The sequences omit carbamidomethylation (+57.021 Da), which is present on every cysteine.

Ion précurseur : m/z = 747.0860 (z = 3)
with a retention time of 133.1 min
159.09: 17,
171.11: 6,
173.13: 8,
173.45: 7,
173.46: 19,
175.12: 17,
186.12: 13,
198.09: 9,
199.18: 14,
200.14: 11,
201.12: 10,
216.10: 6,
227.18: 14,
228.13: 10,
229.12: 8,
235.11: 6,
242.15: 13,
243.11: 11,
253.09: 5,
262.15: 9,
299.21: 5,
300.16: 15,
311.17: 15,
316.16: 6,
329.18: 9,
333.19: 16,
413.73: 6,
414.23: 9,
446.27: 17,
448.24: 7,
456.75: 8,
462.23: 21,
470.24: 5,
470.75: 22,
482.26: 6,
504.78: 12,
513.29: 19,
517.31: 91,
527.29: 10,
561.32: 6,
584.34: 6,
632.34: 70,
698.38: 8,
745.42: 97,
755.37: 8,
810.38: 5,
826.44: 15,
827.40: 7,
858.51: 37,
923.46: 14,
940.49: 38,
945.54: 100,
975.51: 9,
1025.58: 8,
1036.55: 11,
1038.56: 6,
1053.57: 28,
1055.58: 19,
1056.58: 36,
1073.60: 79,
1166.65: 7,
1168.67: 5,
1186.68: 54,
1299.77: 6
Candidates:
  IGKDGLNQNIIQSILDAIASR [99%]
Modifications: none
Molecular formula: C96H167N29O32
Error: +1.3 ppm
Intensity explained: 88%
Bond coverage: 18 of 20
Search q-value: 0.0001
Protein: RNA-binding protein, YhbY family (HMPREF0397_1142, D5RD57)
Location: 22-42
Organism: Fusobacterium nucleatum
Observed mass: 2238.236 Da
Annotated peaks: b2 (171.11); int(SI-28) (173.13); y1 (175.12); int(GK) (186.12); int(QS-18) (198.09); int(II-28) (199.18); int(LN-28) (200.14); int(SI) (201.12); int(QS) (216.10); int(II) (227.18); int(LN) (228.13); int(LD) (229.12); int(IQ) (242.15); int(NQ) (243.11); y2 (262.15); b3 (299.21); int(LDA) (300.16); int(IQS-18) (311.17); y3-17 (316.16); int(IQS) (329.18); y3 (333.19); b8^2 (413.73); b4 (414.23); y4 (446.27); b9-17^2 (462.23); int(LNQN) (470.24); b9^2 (470.75); y5 (517.31); b10^2 (527.29); b6 (584.34); y6 (632.34); b7 (698.38); y7 (745.42); b8 (826.44); y8 (858.51); b9-17 (923.46); b9 (940.49); y9 (945.54); a10 (1025.58); b10-17 (1036.55); b10 (1053.57); y10-18 (1055.58); y10-17 (1056.58); y10 (1073.60); b11 (1166.65); y11-18 (1168.67); y11 (1186.68); y12 (1299.77)

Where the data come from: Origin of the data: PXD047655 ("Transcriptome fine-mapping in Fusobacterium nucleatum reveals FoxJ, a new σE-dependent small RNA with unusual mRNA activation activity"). Species of origin: Fusobacterium nucleatum subsp. nucleatum ATCC 23726. Sample details: strain: ATCC 23726; material: cells; genome: NZ_CP028109.1. Proteins were cut into peptides with trypsin. Spectra were recorded on Orbitrap Fusion using HCD fragmentation.